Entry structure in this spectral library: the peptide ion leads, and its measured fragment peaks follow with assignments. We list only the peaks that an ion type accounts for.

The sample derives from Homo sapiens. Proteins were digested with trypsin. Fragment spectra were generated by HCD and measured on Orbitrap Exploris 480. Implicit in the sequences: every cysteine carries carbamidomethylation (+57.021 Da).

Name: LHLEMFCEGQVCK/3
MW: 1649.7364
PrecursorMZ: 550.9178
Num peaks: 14
110.07 16 Imm-H
120.08 100 Imm-F
129.10 20 y1-H2O+
133.04 50 Imm-C(cam)
147.11 18 y1+
251.15 24 b2+
307.14 40 y2+
406.21 22 y3+
493.27 34 b4+
591.29 61 y5+
624.32 59 b5+
720.33 53 y6+
771.39 37 b6+
880.37 26 y7+
Reliability: 99%

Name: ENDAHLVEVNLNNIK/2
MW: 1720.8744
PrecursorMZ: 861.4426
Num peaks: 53
110.07 20 Imm-H
129.10 10 y1-H2O+
130.09 6 y1-NH3+
147.11 16 y1+
226.08 5 b2-H2O+
229.09 6 internal NN
251.15 9 internal HL
260.20 12 y2+
322.19 5 internal AHL
341.11 12 b3-H2O+
357.21 5 y3-NH3+
359.12 11 b3+
374.24 13 y3+
471.25 6 y4-NH3+
488.28 15 y4+
539.22 22 a5+
549.20 20 b5-H2O+
561.27 7 b10++
567.21 57 b5+
601.37 7 y5+
617.81 9 b11++
646.87 38 y11++
652.30 13 a6+
662.29 11 b6-H2O+
663.28 6 b6-NH3+
666.31 5 b12-NH3++
674.82 9 b12++
680.30 58 b6+
682.39 18 y12++
715.41 23 y6+
723.34 8 b13-NH3++
731.84 17 b13++
739.90 12 y13++
761.35 9 b7-H2O+
779.37 43 b7+
788.38 9 b14++
796.92 6 y14++
797.43 7 y14++ M+1
814.47 21 y7+
852.43 100 precursor-H2O++
890.40 10 b8-H2O+
908.41 17 b8+
943.52 55 y8+
1007.48 22 b9+
1042.58 95 y9+
1103.51 11 b10-H2O+
1121.52 16 b10+
1155.67 64 y10+
1234.61 14 b11+
1292.72 22 y11+
1348.65 7 b12+
1445.66 5 b13-NH3+
1462.70 12 b13+
Reliability: 99%

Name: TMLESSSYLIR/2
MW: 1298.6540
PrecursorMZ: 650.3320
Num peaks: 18
136.08 10 Imm-Y
175.12 13 y1+
205.10 74 a2+
215.14 12 internal LE-CO
217.14 7 internal ML-CO
233.09 70 b2+
243.13 13 internal LE
245.13 5 internal ML
288.20 5 y2+
346.18 14 b3+
401.29 3 y3+
564.35 6 y4+
738.41 22 y6+
825.44 85 y7+
936.47 8 y8-H2O+
954.49 82 y8+
1049.56 5 y9-H2O+
1067.57 100 y9+
Reliability: 99%